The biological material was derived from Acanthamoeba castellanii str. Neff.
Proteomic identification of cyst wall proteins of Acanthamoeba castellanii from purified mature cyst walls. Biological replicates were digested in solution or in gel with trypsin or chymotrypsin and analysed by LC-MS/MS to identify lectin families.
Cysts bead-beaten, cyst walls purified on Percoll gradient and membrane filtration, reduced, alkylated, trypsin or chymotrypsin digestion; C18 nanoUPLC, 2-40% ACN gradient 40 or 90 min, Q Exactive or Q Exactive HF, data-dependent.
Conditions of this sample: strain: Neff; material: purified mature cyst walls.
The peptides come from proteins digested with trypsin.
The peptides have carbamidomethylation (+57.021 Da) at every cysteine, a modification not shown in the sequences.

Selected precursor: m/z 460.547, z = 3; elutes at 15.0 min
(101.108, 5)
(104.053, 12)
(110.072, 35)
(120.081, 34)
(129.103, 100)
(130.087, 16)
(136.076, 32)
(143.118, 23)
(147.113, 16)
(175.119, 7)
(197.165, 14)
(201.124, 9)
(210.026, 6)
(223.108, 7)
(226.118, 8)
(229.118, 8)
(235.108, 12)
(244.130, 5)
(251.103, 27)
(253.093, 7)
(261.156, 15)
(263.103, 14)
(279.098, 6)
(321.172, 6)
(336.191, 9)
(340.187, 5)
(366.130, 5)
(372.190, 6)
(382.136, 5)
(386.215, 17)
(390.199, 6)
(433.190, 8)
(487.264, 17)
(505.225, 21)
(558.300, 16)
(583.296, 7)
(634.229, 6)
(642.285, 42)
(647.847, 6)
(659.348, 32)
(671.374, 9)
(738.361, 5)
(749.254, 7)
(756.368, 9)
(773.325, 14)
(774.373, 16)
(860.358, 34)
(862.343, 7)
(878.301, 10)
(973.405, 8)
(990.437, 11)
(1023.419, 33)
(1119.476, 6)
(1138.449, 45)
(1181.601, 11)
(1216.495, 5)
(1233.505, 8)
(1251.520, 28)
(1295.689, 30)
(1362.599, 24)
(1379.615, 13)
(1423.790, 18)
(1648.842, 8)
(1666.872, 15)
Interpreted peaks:
- 147.113: y1 +K
- 261.156: y2 +N
- 390.199: y3 +E
- 505.225: y4 +D
- 642.285: y5 +H
- 773.325: y6 +M
- 860.358: y7 +S
- 1023.419: y8 +Y
- 1138.449: y9 +D
- 990.437: b8
- 1119.476: b9 +E
- 129.103: y1-H2O
- 130.087: y1-NH3
- 244.130: y2-NH3
- 372.190: y3-H2O
- 340.187: b3-NH3
- 973.405: b8-NH3
- 1216.495: b10-NH3
- 101.108: a1
- 201.124: internal-LD-CO
- 223.108: internal-YS-CO
- 229.118: internal-LD
- 251.103: internal-YS
- 253.093: internal-HD
- 279.098: internal-DY
- 366.130: internal-DYS
- 382.136: internal-HDE
- 104.053: immonium M
- 110.072: immonium H
- 136.076: immonium Y
Match: KLDYSMHDENK
ID confidence: 0.99
PTMs: none
Theoretical neutral mass: 1378.6187 Da
Matched intensity: 54%
Bond coverage: 9 of 10
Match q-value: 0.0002
Protein match: Uncharacterized protein (ACA1_355970, L8H9Y4)
Residues: 166-176
Protein's organism: Acanthamoeba castellanii